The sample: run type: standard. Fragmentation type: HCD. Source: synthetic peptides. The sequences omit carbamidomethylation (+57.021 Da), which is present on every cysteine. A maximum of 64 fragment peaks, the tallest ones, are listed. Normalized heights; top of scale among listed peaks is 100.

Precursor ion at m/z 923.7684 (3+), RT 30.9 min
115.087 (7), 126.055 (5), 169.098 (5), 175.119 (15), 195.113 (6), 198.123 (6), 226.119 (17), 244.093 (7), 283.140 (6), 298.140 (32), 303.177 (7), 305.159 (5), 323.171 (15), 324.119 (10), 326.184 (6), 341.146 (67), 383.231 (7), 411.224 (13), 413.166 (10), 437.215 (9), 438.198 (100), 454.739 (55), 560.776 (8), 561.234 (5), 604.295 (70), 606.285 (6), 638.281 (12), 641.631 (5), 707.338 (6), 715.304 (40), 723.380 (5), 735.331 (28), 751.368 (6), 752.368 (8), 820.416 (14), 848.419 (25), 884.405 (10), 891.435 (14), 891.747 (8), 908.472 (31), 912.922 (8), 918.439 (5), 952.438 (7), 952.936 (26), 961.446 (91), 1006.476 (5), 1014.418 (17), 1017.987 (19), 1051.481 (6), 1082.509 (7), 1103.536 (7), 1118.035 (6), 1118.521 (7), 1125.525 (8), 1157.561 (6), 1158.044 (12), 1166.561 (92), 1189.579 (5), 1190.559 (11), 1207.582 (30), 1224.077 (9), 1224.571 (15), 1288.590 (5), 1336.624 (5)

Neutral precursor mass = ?
2768.283 Da, found by subtracting 1.00728 from the m/z and multiplying the difference by 3.

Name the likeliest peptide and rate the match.
PPQDPAEIPGPGQYDSPDANTYRQR (99%)

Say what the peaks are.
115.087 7 none
126.055 5 none
169.098 5 PA internal
175.119 15 y1+
195.113 6 b2+
198.123 6 PQ-CO internal
226.119 17 PQ internal
244.093 7 QD internal
283.140 6 PGQ internal
298.140 32 PAE internal
303.177 7 y2+
305.159 5 b3-H2O+
323.171 15 b3+
324.119 10 none
326.184 6 none
341.146 67 PQD internal
383.231 7 none
411.224 13 PAEI internal
413.166 10 DPAE internal
437.215 9 PGPGQ internal
438.198 100 b4+
454.739 55 y7++
560.776 8 y9++
561.234 5 PGQYD internal
604.295 70 y10++
606.285 6 b6+
638.281 12 PQDPAE internal
641.631 5 none
707.338 6 a7+
715.304 40 none
723.380 5 none
735.331 28 b7+
751.368 6 none
752.368 8 none
820.416 14 y6-NH3+
848.419 25 b8+
884.405 10 y15++
891.435 14 none
891.747 8 none
908.472 31 y7+
912.922 8 y16++
918.439 5 none
952.438 7 y17-H2O++
952.936 26 y17-NH3++
961.446 91 y17++
1006.476 5 y8-NH3+
1014.418 17 none
1017.987 19 y18++
1051.481 6 none
1082.509 7 y19++
1103.536 7 none
1118.035 6 y20++
1118.521 7 none
1125.525 8 none
1157.561 6 none
1158.044 12 y21-NH3++
1166.561 92 y21++
1189.579 5 y10-H2O+
1190.559 11 y10-NH3+
1207.582 30 y10+
1224.077 9 y22++
1224.571 15 y22++ iso1
1288.590 5 none
1336.624 5 y24++

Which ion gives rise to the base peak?
The signal at m/z 438.198 corresponds to b4+, namely the first 4 residues (PPQD), charge 1+.

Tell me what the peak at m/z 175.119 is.
Assignment for m/z 175.119: y1+, i.e. the last residue (R), charge 1+.